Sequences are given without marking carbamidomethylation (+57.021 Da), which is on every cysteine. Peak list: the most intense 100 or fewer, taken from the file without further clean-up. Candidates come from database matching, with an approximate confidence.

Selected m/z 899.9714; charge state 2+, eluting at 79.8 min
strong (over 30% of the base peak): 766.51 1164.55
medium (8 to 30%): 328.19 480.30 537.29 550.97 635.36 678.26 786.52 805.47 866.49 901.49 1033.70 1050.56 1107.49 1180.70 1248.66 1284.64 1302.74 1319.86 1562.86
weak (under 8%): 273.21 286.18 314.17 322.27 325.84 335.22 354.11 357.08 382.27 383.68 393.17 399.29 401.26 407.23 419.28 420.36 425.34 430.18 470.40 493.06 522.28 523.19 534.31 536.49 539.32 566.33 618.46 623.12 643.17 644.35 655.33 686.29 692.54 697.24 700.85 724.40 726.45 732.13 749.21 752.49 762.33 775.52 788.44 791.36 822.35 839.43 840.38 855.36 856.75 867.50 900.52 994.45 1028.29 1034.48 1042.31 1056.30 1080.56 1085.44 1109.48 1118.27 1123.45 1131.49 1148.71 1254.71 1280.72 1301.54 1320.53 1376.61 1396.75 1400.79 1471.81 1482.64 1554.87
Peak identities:
766.51: y7
1050.56: y10 +GQV
1107.49: y11 +G
1164.55: y12 +G
1400.79: y14 +VH
1471.81: y15 +A
328.19: b3 +IDV
399.29: b4 +A
635.36: b6 +VH
692.54: b7 +G
1033.70: b11
1248.66: b13 +SQ
1319.86: b14 +A
1482.64: b15 +Y
534.31: y5-NH3
1284.64: y13-NH3
788.44: b9-H2O
1302.74: b14-NH3
470.40: a5
480.30: y4 or b5-H2O
What it could be:
  IDVAVHGGGQVSQAYAAR, very high, 99%
Modifications: none; Elemental formula: C77H123N25O25; Calculated mass: 1797.9122 Da; Matched intensity: 46%; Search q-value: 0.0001; Precursor neutral mass: 1797.928 Da; Residues whose order the peaks leave open: I1-V3, V5-H6, G9-V11, S12-Q13, A16-R18

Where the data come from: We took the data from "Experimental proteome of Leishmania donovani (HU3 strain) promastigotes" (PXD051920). The sample is from Leishmania donovani. Deep proteome profiling of Leishmania donovani HU3 promastigotes used for proteogenomic re-annotation of the genome, including new protein-coding genes, N-terminal extensions and post-translational modifications. A single cultured sample was digested by different procedures (S-Trap or in-gel, trypsin or chymotrypsin) and analysed by LC-MS/MS; there are no experimental groups. Mid-log promastigotes lysed in SDS/urea buffer; S-Trap trypsin digestion or short-run SDS-PAGE in-gel digestion with trypsin or chymotrypsin; C18 desalting; nanoLC (180 min gradient, C18) on LTQ-Orbitrap Velos Pro, top-20 DDA with dynamic exclusion. The sample: strain: HU3; material: promastigote cells; time: mid-logarithmic growth phase; medium: RPMI with 10% fetal bovine serum and hemin. Enzymatic digestion was performed using trypsin. Mass spectrometer: LTQ Orbitrap Velos. The fragment scans are low resolution (about ±0.5 m/z).